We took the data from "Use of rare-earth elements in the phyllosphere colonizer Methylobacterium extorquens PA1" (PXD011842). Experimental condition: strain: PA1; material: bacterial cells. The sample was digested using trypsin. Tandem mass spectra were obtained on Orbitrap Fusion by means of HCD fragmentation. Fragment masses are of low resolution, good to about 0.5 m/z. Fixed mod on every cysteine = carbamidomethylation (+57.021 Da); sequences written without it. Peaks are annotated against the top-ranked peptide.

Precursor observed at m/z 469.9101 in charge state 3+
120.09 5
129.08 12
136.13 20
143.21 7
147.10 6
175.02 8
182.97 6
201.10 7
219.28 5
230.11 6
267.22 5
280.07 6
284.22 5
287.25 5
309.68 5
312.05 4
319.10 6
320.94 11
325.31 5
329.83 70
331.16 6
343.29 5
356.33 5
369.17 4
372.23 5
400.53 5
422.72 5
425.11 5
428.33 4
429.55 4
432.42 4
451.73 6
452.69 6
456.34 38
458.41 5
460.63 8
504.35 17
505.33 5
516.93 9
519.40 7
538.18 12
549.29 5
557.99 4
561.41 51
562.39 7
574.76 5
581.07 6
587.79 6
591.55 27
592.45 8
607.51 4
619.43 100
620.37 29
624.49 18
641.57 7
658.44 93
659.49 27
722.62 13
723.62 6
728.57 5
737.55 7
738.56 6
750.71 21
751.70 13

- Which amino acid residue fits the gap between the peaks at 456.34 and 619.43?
  The spacing comes out at 163.09. That corresponds to tyrosine (Y), residue mass 163.06.

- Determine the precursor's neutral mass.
  It comes to 1406.708 Da, via (m/z − 1.00728) × 3.

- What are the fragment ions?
  504.35 [y4]; 561.41 [y5 +G]; 658.44 [y6 +P]; 329.83 [y6^2]; 343.29 [b3 +RSV]; 456.34 [b4 +L]; 619.43 [b5 +Y]; 320.94 [y6-18^2]; 325.31 [b3-18]; 591.55 [a5]; 136.13 [immonium Y]; 505.33 [y4 isotope]; 562.39 [y5 isotope]; 620.37 [b5 isotope]; 659.49 [y6 isotope]

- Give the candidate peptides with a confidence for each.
  #1 RSVLYMPGSNQR, 0.99